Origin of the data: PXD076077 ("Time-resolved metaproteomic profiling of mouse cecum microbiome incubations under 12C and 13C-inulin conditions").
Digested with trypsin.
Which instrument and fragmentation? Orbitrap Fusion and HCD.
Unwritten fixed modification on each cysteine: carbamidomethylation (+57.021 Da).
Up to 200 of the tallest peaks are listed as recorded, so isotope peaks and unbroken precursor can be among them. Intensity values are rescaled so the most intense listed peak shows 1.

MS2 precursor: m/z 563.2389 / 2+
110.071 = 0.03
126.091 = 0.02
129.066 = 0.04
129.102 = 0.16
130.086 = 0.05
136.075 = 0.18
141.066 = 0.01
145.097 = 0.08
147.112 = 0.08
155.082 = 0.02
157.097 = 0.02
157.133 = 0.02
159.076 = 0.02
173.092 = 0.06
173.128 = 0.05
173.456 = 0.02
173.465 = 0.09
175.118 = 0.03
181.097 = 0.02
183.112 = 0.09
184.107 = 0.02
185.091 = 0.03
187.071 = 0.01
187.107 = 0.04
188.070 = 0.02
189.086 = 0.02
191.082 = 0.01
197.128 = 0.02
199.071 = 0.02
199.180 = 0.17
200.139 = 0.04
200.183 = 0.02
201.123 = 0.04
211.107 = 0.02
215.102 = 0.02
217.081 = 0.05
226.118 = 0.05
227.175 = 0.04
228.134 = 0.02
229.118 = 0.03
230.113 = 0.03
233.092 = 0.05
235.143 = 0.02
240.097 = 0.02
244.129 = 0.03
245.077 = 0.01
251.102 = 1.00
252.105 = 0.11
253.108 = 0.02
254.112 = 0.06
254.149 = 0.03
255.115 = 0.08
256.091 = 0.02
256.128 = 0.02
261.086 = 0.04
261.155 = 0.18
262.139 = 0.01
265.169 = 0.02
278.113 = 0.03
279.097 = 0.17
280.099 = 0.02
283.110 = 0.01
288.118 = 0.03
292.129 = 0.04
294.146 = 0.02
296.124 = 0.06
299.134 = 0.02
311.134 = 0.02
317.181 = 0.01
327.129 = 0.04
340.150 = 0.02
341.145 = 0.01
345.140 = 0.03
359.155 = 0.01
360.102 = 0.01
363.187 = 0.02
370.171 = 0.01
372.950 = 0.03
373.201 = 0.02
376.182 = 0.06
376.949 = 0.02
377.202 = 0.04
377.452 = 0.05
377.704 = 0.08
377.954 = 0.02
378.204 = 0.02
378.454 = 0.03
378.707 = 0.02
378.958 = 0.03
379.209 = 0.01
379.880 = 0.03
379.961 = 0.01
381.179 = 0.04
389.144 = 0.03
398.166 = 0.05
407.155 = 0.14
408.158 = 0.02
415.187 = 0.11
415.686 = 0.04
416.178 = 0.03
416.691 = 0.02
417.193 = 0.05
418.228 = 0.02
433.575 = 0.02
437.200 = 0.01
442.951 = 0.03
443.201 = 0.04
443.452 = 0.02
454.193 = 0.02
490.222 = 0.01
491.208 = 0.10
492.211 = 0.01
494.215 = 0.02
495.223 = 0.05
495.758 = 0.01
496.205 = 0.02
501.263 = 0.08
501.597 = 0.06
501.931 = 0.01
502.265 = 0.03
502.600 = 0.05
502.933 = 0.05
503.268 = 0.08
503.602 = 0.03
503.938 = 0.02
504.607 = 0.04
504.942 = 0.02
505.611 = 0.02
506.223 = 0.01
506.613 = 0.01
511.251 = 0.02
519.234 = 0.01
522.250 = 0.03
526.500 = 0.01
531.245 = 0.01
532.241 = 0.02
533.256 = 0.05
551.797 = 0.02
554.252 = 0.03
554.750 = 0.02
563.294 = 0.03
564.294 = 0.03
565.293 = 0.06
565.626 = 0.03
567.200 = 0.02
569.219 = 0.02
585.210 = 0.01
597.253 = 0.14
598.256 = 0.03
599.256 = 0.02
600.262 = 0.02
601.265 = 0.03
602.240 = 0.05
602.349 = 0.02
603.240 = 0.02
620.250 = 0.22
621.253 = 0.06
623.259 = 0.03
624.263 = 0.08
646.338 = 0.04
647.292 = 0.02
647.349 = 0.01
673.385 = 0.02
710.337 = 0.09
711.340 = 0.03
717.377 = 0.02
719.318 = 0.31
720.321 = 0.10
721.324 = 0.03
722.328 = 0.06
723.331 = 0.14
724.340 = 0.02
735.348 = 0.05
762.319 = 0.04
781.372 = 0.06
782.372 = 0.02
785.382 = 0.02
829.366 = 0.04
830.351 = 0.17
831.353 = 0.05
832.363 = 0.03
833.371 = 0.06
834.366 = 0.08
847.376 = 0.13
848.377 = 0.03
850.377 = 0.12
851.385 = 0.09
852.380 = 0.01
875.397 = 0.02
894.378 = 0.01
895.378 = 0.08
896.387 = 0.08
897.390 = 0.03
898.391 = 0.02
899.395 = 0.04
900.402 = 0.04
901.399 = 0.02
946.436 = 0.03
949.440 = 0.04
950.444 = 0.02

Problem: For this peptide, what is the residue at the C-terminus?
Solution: Lysine, i.e. K.

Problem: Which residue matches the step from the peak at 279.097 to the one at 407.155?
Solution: The step is 128.058; glutamine (Q) has residue mass 128.059 and matches it.

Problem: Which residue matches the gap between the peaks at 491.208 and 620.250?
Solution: The spacing comes out at 129.042. That corresponds to glutamate (E), residue mass 129.043.

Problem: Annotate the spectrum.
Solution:
147.112  y1
261.155  y2
376.182  y3
491.208  y4
620.250  y5
719.318  y6
847.376  y7
279.097  b2
407.155  b3
506.223  b4
129.102  y1-H2O
130.086  y1-NH3
244.129  y2-NH3
359.155  y3-NH3
602.240  y5-H2O
829.366  y7-H2O
830.351  y7-NH3
415.187  y7-H2O²⁺
261.086  b2-H2O
389.144  b3-H2O
251.102  a2
200.139  int QV-CO
201.123  int VE-CO
211.107  int VE-H2O
217.081  int ED-CO
228.134  int QV
229.118  int VE
245.077  int ED
292.129  int YQ
360.102  int EDD
136.075  Imm-Y
252.105  a2 M+1
253.108  a2 M+2
280.099  b2 M+1
408.158  b3 M+1
415.686  y7-H2O²⁺ M+1
492.211  y4 M+1
603.240  y5-H2O M+1
621.253  y5 M+1
720.321  y6 M+1
721.324  y6 M+2
831.353  y7-NH3 M+1
848.377  y7 M+1

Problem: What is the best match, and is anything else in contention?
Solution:
* DYQVEDDNK (confident)
Probably mixed in: AGTDAITDSM(+15.99)K/2 at m/z 563.26, with b2 129.066, b3 230.113, y2 294.146, b4 345.140, y3 381.179, b5 416.178, y4 496.205, y5 597.253, y6 710.337, y7 781.372, b9 832.363